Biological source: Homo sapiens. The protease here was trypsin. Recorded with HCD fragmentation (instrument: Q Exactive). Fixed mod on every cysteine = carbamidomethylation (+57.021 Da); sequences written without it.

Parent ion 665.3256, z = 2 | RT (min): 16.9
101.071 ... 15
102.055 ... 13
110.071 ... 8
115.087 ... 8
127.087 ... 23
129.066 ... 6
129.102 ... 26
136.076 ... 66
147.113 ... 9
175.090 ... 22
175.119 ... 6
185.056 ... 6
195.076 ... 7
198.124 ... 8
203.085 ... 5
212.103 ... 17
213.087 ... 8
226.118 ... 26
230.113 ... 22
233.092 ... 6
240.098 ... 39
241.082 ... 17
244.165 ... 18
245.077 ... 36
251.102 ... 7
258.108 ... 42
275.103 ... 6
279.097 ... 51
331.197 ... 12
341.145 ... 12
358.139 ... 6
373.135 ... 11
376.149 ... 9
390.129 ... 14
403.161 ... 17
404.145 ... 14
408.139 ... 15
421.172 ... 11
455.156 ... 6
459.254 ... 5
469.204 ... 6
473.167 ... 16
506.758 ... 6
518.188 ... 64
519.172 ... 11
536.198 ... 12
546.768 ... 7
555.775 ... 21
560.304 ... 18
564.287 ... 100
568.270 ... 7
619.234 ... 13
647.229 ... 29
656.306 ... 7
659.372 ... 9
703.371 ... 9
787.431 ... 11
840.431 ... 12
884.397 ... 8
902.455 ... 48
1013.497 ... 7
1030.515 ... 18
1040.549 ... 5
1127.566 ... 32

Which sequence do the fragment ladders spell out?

The precursor is at m/z 665.3256, its charge is 2+, and its neutral mass is 1328.637 Da.

y ladder (C-terminus first), start = water + proton (19.018):
y1 147.113: +128.095 = K
y2 244.165: +97.052 = P
y3 331.197: +87.032 = S
y4 459.254: +128.057 = Q
y5 560.304: +101.050 = T
y6 659.372: +99.068 = V
y7 787.431: +128.059 = Q
y8 902.455: +115.024 = D
y9 1030.515: +128.060 = Q
y10 1127.566: +97.051 = P
The gap from the last y ion to the whole peptide (MH+) is 202.08, which corresponds to a gap that may be A + M, or D + S, or T + T (this step gives no order)

From these steps alone: (202.08 Da)PQDQVTQSPK.

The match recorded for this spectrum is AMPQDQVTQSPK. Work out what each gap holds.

AM accounts for the 202.08 gap (calc. 202.078).
The whole peptide comes to 1328.639 Da, against 1328.637 measured.

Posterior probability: 99%
Fragment assignments: 147.113 (y1 +K) | 244.165 (y2 +P) | 331.197 (y3 +S) | 459.254 (y4 +Q) | 560.304 (y5 +T) | 659.372 (y6 +V) | 787.431 (y7 +Q) | 902.455 (y8 +D) | 1030.515 (y9 +Q) | 1127.566 (y10 +P) | 564.287 (y10++) | 203.085 (b2 +AM) | 129.102 (y1-H2O) | 1013.497 (y9-NH3) | 506.758 (y9-H2O++) | 555.775 (y10-NH3++) | 175.090 (a2) | 341.145 (int(PQD)) | 469.204 (int(PQDQ)) | 568.270 (int(PQDQV)) | 101.071 (immonium Q)